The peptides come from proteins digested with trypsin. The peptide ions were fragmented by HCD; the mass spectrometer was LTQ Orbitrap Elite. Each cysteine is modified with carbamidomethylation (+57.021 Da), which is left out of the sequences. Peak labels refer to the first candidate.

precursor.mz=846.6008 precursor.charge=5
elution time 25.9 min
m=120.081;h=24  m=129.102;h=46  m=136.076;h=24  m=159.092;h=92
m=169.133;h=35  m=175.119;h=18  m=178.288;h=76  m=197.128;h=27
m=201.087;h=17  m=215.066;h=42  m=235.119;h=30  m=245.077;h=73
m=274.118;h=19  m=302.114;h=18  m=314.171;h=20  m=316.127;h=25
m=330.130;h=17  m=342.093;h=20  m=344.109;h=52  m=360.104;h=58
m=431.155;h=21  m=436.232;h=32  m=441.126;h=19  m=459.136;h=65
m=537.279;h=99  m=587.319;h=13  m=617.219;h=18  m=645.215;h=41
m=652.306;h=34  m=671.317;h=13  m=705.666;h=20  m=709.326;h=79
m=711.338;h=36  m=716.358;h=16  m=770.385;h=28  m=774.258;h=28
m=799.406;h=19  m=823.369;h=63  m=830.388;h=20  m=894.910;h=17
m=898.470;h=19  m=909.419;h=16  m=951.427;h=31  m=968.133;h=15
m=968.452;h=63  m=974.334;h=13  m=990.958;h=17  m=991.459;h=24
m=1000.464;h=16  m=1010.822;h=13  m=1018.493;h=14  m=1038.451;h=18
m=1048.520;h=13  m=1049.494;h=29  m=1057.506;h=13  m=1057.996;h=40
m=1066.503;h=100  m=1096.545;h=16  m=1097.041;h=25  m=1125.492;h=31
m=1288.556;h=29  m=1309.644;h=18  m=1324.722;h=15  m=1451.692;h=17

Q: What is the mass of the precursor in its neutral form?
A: Taking the proton mass 1.00728 off the m/z and then multiplying by 5 gives 4227.968 Da.

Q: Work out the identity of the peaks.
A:
- 1066.503: y19++
- 537.279: y4+
- 159.092: imm W
- 709.326: y6+
- 245.077: DE internal
- 459.136: b4+
- 823.369: y7+
- 968.452: y17++
- 360.104: DED internal
- 344.109: b3+
- 215.066: b2+
- 645.215: b5+
- 1057.996: y19-NH3++
- 711.338: y19+++
- 169.133: VP-CO internal
- 652.306: y5+
- 436.232: y3+
- 1125.492: y11+
- 951.427: y9+
- 235.119: PH internal
- 1049.494: b18++
- 1288.556: y12+
- 774.258: b6+
- 197.128: VP internal
- 316.127: WE internal
- 136.076: imm Y
- 120.081: imm F
- 991.459: b17-H2O++ isotope
- 431.155: EDW internal
- 314.171: AEI internal
- 342.093: DED-H2O internal
- 830.388: y15++
- 274.118: DW-CO internal
- 441.126: b4-H2O+
- 1038.451: y10+
- 175.119: y1+
- 302.114: DW internal
- 617.219: a5+
- 330.130: EAE internal
- 894.910: y16++
- 201.087: EA internal
- 990.958: b17-H2O++
- 716.358: PVFEKD internal
- 909.419: b16-H2O++
- 1057.506: y19-H2O++
- 671.317: PHVSSY internal
- 974.334: b8+

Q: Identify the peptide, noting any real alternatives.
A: [+42.0106]-GDEDWEAEILKPHVSSYVPVFEKDKYSSGANGDTFNR (prob. 99%)

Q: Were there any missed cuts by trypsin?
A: 2 (after K23 and K25).

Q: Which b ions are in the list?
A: b2, b3, b4, b5, b6, b8 and b18.

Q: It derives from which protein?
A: ATP-dependent RNA helicase DDX4 (Ddx4, Q61496), residues 2 to 38.